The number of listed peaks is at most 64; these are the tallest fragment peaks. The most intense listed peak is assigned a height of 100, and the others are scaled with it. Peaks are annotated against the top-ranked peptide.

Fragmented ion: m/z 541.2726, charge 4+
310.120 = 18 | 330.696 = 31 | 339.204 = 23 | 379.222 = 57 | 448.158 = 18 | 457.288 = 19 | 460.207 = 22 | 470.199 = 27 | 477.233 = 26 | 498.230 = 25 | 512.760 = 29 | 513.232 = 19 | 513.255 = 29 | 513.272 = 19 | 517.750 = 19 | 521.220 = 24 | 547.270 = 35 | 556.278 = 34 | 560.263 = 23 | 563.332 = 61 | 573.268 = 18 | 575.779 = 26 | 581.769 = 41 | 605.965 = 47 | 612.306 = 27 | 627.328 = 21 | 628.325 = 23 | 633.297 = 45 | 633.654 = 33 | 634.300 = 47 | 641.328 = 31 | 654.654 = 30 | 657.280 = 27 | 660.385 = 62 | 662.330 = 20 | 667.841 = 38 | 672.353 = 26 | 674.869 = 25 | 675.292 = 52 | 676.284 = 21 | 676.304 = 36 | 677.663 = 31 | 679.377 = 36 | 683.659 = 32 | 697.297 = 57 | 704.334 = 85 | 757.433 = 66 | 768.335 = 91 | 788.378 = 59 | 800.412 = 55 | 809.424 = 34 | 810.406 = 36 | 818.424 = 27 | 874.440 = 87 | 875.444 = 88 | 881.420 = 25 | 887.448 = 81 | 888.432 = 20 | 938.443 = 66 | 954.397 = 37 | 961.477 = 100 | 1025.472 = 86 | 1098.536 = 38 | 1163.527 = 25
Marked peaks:
y5 697.30
y6 +A 768.34
y7 +L 881.42
y8 +G 938.44
y9 +S 1025.47
y9^2+ 513.23
y10^2+ +H 581.77
y18^3+ 654.65
y19^3+ +S 683.66
b8 788.38
b13^2+ 641.33
y5-CH4SO 633.30
y6-CH4SO 704.33
y8-CH4SO 874.44
y9-CH4SO 961.48
y10-CH4SO 1098.54
internal-SEKD 460.21
y8-CH4SO isotope 875.44
Best hit: ISGASEKDIVHSGLAYT(-h2o)M(ox)ER, 25%; else ISGASEKDIVHSGLAYTM(ox)E(-h2o)R, 15%
Observed mass: 2161.061 Da

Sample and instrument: Derived from Homo sapiens. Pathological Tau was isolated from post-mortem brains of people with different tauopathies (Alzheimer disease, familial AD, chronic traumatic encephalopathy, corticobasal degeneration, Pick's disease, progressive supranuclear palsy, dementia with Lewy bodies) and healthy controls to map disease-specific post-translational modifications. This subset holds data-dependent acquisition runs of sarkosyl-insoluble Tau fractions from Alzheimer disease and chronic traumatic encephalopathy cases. Conditions of this sample: material: cerebral cortex; clinical group: chronic traumatic encephalopathy; extract: sarkosyl-insoluble fraction. The enzyme used for digestion was trypsin. These spectra were measured on timsTOF Pro.